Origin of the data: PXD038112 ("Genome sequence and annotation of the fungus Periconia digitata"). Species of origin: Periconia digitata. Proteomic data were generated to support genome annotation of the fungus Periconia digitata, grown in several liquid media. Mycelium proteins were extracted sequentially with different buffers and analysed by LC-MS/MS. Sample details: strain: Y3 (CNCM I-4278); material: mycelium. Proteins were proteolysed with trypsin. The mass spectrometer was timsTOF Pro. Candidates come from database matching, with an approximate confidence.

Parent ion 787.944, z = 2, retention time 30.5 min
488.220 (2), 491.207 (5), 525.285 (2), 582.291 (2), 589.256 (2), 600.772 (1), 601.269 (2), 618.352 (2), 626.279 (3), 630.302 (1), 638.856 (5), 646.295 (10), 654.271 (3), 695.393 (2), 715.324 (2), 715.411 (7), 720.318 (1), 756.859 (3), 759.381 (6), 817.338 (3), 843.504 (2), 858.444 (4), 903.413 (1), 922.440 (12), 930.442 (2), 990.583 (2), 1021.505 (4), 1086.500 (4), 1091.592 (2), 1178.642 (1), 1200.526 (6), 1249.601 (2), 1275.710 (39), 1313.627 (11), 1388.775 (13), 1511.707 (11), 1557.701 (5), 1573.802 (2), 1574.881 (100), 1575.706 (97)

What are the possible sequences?
SVLPSTFKPPQVFK - 0.99

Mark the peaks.
- 618.35: y5
- 715.41: y6
- 843.50: y7
- 990.58: y8
- 1178.64: y10
- 1275.71: y11
- 1388.78: y12
- 1574.88: precursor